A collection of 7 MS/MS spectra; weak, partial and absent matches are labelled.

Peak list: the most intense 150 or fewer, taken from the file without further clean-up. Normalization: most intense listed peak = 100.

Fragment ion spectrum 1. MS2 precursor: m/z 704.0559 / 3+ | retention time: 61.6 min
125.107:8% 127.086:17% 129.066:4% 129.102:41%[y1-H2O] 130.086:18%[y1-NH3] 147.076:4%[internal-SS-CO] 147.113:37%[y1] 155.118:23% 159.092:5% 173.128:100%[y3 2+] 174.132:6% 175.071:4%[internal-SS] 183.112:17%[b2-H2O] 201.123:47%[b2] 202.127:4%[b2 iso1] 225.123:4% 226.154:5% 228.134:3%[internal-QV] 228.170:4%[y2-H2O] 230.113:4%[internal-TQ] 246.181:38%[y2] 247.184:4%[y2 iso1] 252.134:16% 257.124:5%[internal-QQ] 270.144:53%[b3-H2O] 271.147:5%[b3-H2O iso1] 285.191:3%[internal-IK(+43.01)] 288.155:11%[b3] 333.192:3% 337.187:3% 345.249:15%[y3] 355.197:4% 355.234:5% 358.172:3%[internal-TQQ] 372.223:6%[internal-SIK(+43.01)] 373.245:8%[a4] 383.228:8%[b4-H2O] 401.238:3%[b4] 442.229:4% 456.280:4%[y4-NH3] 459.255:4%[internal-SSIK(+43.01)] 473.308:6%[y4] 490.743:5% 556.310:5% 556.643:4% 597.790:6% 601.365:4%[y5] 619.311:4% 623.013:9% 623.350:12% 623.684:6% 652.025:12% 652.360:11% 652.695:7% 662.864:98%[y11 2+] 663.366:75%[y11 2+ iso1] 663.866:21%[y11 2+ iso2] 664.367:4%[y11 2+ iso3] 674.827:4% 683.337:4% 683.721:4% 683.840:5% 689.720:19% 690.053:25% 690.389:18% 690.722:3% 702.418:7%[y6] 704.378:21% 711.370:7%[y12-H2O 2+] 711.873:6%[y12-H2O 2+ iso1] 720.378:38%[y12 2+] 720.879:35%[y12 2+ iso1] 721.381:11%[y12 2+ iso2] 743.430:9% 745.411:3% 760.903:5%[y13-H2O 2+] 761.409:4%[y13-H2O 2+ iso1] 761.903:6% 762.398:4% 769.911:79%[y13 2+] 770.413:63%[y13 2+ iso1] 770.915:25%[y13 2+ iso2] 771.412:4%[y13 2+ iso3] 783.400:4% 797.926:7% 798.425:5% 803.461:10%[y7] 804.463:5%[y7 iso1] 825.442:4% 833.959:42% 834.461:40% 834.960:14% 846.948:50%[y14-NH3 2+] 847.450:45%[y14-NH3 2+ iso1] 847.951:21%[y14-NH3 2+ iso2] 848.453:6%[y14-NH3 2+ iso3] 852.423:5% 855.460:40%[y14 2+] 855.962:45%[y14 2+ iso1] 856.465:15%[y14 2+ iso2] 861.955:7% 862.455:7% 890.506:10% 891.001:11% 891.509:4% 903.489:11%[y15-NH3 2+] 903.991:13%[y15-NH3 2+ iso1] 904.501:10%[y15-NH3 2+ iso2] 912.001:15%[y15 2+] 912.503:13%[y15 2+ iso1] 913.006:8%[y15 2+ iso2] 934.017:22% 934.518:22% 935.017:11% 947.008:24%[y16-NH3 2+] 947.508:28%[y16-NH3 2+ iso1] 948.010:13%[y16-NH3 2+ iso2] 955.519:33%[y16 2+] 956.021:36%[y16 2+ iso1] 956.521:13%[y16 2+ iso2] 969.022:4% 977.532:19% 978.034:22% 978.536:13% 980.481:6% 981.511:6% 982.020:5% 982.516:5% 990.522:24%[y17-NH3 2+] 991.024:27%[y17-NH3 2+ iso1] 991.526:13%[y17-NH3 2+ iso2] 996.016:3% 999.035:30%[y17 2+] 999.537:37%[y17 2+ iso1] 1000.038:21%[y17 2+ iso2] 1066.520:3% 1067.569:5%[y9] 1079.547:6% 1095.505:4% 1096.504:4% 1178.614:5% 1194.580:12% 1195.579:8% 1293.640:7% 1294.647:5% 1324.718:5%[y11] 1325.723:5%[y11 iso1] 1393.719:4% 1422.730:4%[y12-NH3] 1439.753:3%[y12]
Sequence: LSSIK(+43.01)VDTRYTTTQQVVK
Est. probability: 90%
Share of listed intensity explained: 70%
Observed mass: 2109.146 Da
Residues whose order the peaks leave open: T8-R9, Y10-T11

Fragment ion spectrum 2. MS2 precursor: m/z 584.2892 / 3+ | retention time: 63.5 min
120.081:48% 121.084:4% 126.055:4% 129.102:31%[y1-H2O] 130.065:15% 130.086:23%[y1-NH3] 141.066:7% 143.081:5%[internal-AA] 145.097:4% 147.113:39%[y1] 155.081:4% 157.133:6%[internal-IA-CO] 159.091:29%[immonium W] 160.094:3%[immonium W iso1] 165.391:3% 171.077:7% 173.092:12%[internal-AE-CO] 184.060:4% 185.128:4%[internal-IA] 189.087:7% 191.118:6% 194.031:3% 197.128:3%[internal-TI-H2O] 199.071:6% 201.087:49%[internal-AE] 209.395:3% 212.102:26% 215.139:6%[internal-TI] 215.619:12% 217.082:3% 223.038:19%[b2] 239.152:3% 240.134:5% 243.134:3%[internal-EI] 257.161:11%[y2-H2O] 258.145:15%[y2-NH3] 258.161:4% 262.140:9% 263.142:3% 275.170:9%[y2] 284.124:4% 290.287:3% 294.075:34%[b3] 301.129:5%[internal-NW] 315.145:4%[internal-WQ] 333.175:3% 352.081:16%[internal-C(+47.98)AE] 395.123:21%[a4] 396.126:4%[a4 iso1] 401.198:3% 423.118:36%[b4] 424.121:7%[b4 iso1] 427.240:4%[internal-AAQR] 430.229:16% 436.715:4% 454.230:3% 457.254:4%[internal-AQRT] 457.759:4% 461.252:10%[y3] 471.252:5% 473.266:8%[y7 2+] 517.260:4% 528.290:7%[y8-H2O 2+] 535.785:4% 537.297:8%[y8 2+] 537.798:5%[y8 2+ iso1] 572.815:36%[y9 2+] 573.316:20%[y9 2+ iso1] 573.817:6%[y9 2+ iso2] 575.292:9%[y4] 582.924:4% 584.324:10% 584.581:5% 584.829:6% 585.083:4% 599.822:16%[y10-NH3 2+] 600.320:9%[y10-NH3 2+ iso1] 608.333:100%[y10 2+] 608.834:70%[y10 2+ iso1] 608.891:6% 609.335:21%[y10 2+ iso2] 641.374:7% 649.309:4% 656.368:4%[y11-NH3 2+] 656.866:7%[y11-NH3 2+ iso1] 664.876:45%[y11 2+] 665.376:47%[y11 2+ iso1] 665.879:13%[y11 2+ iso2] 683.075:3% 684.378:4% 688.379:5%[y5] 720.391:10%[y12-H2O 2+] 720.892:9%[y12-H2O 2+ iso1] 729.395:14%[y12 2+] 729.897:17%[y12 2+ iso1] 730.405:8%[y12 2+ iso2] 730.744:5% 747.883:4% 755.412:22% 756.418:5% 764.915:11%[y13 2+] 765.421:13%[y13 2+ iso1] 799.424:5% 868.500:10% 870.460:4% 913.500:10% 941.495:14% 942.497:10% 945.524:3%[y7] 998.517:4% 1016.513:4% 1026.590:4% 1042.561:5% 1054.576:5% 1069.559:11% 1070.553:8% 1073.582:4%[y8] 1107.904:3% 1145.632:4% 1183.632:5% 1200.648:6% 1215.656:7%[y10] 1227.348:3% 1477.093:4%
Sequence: AC(+47.98)AEIAAQRTINWQK
Est. probability: 90%
Share of listed intensity explained: 68%
Observed mass: 1749.846 Da
Residues whose order the peaks leave open: A1-C2, R9-T10

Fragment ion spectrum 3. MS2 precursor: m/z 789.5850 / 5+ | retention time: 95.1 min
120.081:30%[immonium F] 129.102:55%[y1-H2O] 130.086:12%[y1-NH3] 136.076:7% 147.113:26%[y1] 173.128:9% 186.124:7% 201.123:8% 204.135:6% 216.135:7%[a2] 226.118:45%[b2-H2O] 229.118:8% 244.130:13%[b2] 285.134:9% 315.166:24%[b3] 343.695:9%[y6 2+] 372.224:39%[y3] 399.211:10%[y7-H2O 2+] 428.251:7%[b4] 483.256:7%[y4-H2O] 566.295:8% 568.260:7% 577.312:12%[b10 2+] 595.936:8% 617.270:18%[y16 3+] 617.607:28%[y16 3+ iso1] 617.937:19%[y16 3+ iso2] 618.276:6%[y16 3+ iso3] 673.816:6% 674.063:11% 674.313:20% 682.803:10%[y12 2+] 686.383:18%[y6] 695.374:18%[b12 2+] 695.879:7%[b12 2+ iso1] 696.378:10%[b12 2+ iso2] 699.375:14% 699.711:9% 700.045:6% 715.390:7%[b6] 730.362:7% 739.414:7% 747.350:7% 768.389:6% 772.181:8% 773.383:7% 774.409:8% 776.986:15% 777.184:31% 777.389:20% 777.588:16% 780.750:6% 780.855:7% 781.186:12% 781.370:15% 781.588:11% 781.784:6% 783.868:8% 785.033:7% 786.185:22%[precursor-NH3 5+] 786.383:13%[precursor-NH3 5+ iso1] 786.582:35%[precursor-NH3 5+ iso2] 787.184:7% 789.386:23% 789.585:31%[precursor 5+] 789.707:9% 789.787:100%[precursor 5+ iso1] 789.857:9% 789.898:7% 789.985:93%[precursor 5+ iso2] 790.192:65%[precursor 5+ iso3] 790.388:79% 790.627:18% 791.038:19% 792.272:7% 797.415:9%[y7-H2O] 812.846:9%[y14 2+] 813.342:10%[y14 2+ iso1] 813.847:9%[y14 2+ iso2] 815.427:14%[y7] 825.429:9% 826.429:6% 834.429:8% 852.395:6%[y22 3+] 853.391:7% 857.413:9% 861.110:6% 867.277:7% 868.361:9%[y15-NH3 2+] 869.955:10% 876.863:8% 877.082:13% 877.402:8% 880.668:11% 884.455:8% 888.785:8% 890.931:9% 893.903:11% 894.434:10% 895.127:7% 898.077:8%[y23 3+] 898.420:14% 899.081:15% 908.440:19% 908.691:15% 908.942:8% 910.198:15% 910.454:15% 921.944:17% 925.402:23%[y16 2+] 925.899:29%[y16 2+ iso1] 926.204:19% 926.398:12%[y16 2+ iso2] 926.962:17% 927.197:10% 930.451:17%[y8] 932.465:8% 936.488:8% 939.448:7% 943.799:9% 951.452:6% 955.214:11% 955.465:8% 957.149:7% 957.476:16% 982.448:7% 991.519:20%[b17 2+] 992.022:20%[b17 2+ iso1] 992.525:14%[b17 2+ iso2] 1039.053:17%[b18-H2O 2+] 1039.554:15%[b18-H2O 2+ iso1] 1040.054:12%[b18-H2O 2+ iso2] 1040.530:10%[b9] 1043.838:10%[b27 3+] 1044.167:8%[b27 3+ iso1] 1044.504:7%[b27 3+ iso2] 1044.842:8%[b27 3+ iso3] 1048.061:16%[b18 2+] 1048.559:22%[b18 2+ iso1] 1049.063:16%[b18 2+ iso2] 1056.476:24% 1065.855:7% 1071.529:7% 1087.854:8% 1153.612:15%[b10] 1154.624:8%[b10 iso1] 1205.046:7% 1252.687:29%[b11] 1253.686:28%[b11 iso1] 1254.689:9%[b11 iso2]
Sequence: (+43.01)-SIAIMRPNNLVHFTESKLPQMETEGM(+15.99)DEGKEPQK
Est. probability: 75%
Not ruled out: (+43.01)-SIAIMRPNNLVHFTESKLPQM(+15.99)ETEGMDEGKEPQK (prob. 10%)
The site of the modification is ambiguous.
Observed mass: 3942.889 Da

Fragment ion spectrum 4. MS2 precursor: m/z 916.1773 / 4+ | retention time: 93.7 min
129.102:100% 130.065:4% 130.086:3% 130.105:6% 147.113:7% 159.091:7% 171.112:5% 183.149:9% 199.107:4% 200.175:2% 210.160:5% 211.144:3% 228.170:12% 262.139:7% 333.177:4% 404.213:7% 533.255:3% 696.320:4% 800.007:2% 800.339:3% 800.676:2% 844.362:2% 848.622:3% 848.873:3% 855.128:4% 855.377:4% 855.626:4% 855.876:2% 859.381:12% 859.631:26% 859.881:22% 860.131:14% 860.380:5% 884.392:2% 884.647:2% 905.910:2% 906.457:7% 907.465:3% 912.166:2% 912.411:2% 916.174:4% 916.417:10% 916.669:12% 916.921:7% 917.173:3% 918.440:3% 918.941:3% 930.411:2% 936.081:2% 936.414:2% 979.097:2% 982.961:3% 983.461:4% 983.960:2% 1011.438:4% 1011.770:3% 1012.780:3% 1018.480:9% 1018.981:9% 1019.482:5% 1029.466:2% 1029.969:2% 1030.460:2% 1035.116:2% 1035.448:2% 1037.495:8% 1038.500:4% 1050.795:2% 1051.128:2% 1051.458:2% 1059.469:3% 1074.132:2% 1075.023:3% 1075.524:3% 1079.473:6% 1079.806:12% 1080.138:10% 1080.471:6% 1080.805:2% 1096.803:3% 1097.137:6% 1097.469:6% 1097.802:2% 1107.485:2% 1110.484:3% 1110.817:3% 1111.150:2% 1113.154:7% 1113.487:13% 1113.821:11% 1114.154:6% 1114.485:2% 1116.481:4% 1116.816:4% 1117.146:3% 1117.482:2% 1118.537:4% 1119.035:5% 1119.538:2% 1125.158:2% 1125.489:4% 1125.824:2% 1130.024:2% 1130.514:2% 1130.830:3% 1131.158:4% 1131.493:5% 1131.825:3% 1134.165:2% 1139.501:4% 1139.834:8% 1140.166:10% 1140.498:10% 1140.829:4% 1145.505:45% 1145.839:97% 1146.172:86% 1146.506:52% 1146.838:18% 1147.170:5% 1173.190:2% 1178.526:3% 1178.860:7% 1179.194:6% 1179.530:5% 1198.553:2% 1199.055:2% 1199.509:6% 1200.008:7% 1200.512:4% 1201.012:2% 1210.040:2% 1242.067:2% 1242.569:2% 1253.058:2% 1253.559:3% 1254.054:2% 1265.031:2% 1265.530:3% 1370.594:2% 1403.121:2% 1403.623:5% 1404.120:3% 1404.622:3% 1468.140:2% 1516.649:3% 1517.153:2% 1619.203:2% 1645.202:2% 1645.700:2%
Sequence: none found
Observed mass: 3660.680 Da

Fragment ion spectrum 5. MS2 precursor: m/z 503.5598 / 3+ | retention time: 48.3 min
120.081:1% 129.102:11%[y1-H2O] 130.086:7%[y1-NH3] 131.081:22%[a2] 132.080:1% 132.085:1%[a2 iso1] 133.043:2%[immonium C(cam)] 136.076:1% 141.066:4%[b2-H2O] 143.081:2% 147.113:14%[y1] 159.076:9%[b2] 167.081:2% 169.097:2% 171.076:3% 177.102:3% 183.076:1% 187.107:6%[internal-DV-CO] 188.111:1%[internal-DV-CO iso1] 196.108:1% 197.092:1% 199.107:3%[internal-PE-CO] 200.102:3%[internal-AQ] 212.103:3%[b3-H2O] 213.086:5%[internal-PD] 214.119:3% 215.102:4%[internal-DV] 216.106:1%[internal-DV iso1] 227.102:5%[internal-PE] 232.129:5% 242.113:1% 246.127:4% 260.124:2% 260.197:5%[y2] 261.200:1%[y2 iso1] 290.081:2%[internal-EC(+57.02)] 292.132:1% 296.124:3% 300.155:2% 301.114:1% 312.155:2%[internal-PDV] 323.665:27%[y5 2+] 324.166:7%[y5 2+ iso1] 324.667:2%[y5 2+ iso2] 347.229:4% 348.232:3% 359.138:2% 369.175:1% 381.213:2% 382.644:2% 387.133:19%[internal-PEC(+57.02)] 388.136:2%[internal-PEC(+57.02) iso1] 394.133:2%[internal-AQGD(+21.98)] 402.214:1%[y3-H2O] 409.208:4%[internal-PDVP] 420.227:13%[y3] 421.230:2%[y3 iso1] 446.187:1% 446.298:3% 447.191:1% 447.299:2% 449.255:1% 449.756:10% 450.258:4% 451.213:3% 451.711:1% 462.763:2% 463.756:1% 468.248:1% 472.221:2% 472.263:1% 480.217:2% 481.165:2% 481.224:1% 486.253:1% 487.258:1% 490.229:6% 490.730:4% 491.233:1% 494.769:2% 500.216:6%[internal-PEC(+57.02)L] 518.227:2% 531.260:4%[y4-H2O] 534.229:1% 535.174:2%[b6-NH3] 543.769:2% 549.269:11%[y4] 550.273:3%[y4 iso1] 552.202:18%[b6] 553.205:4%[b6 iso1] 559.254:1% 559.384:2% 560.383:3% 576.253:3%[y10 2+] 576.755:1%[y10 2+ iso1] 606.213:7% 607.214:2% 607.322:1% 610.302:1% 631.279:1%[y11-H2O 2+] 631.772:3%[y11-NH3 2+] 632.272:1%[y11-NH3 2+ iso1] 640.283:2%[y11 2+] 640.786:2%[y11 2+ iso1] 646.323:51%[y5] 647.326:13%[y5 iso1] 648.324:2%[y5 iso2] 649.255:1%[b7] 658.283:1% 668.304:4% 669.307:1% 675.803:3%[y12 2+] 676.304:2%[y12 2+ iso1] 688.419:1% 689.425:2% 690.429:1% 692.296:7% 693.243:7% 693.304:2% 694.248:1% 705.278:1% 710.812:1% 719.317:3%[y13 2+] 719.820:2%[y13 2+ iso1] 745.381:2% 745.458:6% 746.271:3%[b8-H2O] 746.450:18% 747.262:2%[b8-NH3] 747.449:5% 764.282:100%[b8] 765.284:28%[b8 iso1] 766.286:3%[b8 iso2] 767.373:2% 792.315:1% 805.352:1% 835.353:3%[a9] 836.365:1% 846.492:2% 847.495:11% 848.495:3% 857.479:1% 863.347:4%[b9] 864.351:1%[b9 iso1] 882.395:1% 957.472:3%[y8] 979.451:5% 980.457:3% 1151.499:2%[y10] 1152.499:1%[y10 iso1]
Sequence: ASAQGDPDVPEC(+57.02)LK + a sodium ion in place of a proton (+21.982 Da) (site open)
Est. probability: 90%
Observed mass: 1507.658 Da

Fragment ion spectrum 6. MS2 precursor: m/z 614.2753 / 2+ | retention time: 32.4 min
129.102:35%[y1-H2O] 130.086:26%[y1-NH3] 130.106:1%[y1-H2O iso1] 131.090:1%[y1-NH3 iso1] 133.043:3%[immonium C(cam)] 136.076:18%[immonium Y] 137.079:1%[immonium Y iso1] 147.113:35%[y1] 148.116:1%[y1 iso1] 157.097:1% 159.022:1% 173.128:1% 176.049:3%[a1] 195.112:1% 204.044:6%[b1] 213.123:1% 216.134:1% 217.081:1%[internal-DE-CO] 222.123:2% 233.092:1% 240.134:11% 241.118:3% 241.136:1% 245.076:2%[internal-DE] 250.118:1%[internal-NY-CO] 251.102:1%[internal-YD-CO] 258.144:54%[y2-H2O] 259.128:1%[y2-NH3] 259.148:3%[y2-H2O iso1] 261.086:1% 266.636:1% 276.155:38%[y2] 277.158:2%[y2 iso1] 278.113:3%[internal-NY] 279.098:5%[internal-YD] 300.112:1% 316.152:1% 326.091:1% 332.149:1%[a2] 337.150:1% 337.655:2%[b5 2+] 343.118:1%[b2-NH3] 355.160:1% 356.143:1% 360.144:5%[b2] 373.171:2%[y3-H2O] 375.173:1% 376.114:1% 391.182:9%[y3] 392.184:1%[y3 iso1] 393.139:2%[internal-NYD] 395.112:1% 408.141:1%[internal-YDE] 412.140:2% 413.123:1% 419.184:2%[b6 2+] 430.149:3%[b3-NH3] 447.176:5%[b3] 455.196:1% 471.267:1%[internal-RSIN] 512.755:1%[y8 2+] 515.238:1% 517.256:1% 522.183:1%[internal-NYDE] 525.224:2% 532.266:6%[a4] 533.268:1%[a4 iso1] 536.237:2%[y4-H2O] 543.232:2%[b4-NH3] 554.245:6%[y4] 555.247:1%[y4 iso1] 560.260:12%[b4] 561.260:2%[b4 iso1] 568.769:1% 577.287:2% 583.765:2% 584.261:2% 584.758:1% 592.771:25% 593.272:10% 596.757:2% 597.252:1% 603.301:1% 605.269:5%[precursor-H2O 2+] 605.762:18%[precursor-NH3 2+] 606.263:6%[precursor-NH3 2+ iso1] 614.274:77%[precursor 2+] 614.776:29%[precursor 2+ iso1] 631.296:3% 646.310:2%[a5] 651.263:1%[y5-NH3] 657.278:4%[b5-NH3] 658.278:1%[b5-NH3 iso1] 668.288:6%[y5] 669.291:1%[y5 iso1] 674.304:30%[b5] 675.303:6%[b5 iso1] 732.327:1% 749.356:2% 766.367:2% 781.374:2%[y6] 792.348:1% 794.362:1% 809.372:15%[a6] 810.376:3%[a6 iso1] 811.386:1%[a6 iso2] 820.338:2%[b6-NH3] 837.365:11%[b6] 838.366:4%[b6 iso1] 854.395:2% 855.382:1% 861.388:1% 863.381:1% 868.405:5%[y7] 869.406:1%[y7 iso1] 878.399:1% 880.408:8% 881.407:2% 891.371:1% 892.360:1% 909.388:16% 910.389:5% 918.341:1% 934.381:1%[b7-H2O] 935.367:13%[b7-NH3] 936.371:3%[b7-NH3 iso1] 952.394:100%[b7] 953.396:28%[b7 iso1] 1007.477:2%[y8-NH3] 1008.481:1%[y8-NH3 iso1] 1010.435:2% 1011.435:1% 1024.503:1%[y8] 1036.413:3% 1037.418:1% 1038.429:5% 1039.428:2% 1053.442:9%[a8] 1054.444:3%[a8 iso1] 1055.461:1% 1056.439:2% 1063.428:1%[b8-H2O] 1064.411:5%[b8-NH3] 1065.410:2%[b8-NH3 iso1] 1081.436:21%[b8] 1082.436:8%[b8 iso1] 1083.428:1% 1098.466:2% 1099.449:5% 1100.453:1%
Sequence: (+43.01)-C(+57.02)RSINYDEK
Est. probability: 90%
Share of listed intensity explained: 82%
Observed mass: 1226.536 Da
Residues whose order the peaks leave open: none

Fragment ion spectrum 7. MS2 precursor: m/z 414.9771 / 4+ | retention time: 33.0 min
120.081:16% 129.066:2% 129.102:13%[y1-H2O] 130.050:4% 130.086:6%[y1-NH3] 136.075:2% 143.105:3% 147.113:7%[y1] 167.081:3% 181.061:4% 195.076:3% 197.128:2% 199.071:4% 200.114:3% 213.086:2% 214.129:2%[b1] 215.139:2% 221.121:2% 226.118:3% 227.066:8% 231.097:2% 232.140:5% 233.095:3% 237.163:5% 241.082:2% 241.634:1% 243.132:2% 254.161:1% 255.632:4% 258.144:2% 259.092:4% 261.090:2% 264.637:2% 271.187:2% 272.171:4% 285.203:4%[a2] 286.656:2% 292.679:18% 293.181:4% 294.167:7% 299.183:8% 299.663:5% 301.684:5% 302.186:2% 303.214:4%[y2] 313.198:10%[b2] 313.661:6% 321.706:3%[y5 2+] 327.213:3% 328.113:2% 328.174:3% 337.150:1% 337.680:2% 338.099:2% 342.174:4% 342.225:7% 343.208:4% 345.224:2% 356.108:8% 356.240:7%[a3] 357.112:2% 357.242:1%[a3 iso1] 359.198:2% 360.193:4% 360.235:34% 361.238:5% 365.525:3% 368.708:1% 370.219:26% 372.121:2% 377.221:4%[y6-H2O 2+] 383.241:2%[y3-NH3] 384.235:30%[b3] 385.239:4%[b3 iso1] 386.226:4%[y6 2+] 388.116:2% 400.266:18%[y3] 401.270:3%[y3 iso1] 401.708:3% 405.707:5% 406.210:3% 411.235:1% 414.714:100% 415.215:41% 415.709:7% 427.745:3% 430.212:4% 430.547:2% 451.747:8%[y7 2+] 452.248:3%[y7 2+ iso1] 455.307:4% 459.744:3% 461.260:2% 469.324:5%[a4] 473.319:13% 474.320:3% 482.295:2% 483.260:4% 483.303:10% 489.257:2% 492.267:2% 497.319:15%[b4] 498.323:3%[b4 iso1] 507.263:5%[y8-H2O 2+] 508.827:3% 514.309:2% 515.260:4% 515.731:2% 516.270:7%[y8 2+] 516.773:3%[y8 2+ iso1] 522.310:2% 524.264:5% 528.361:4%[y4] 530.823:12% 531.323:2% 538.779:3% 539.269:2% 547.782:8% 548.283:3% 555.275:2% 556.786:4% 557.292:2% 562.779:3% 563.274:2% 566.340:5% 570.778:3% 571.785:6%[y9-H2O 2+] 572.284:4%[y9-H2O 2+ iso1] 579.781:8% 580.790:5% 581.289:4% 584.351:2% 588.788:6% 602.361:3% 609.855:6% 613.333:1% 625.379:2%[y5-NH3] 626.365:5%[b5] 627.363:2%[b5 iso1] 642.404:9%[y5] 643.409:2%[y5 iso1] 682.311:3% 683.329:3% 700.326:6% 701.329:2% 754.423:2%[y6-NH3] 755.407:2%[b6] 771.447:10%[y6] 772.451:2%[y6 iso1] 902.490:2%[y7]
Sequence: (+57.02)-RVALEEMENKPRK
Est. probability: 85%
Share of listed intensity explained: 27%
Observed mass: 1655.879 Da
Residues whose order the peaks leave open: none

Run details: Proteolysis: trypsin. Peptides were fragmented with HCD and the spectra were recorded on Orbitrap Exploris 480.